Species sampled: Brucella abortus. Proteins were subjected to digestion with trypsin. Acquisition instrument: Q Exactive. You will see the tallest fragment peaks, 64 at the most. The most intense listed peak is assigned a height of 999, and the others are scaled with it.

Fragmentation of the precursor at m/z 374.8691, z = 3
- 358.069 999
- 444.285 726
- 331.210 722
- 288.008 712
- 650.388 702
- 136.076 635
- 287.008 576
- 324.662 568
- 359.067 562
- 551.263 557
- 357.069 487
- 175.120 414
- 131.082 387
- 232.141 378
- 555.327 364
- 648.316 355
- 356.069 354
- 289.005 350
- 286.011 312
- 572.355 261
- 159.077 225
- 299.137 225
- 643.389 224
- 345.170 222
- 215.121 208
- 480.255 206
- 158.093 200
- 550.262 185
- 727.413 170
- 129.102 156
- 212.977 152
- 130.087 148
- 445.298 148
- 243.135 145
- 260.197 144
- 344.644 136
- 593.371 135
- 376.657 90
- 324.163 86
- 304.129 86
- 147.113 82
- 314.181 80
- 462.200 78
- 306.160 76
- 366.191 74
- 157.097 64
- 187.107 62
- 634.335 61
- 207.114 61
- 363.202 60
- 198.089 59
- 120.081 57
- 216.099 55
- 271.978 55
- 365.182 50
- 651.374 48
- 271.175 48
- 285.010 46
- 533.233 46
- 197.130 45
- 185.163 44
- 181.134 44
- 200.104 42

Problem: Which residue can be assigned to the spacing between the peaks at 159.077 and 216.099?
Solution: A residue mass of 57.021, that of glycine (G), matches the observed gap of 57.022.

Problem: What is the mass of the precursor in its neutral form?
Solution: The value is 1121.585 Da, the product of (m/z − 1.00728) and 3.

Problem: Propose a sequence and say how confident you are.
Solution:
1. SAGTYAQLVGR - 99%

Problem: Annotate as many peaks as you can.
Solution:
- 175.12: y1+
- 232.14: y2+
- 331.21: y3+
- 572.36: y5+
- 643.39: y6+
- 159.08: b2+
- 216.10: b3+
- 158.09: y1-NH3+
- 314.18: y3-NH3+
- 555.33: y5-NH3+
- 198.09: b3-H2O+
- 299.14: b4-H2O+
- 462.20: b5-H2O+
- 533.23: b6-H2O+
- 131.08: a2+
- 136.08: imm(Y)

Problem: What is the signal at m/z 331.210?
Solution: The identity of the m/z 331.210 peak is y3+: the last 3 residues (VGR), charge 1+.

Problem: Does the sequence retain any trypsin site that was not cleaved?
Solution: None were missed.